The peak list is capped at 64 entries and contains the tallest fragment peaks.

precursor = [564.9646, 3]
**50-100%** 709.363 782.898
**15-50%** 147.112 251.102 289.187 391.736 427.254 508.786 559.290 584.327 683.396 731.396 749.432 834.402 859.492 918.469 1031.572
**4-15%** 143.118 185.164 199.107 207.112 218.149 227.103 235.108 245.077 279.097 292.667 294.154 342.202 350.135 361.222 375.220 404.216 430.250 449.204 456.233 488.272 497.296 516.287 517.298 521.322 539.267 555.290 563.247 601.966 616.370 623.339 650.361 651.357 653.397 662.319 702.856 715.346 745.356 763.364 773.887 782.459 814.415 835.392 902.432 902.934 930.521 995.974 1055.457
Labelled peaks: y1 = 147.11, y2 = 218.15, y3 = 289.19, y4 = 404.22, y8^2 = 430.25, y10^2 = 516.29, y5 = 517.30, b10^2 = 539.27, parent-NH3^3 = 559.29, b5 = 563.25, y6 = 616.37, y12^2 = 623.34, b6 = 662.32, b13^2 = 702.86, y14^2 = 709.36, y7 = 731.40, b7-H2O = 745.36, b7 = 763.36, b15^2 = 773.89, y15^2 = 782.90, b8 = 834.40, y8 = 859.49, y9 = 930.52, y10 = 1031.57
Potential peptides:
#1 KFGDDVTAKDVLDAAK 99%
Formula: C74H121N19O26 | Monoisotopic mass: 1691.8730 Da | Intensity explained: 48% | Cleavages seen: 14 of 15 | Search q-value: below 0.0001 | Species: [Clostridium] asparagiforme

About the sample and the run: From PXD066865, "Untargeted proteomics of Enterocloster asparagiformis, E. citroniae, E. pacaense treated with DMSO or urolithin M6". The protease used was trypsin. Analysis was carried out on Orbitrap Fusion.